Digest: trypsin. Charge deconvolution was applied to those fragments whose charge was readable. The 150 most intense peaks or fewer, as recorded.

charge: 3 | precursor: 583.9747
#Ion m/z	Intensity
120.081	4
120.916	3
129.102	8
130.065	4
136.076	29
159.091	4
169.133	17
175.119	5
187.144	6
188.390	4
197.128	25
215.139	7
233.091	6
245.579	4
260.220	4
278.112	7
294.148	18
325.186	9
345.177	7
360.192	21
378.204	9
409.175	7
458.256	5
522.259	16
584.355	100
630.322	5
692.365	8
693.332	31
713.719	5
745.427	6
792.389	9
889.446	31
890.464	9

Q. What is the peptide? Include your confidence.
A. ITYLPVQENGIIDM(ox)K
Estimated probability: 0.99

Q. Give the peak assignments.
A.
m/z 136.076: Y immonium
m/z 197.128: b2-H2O
m/z 360.192: b3-H2O
m/z 294.148: y2
m/z 522.259: y4
m/z 325.186: internal-PVQ
m/z 378.204: b3
m/z 129.102: y1-H2O
m/z 692.365: y6
m/z 409.175: y3
m/z 345.177: y3-CH4SO
m/z 215.139: b2
m/z 187.144: a2
m/z 630.322: y11^2+

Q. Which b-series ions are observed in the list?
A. b2 and b3.

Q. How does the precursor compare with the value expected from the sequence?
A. m/z calculated: 583.9746. Resulting error: +0.2 ppm.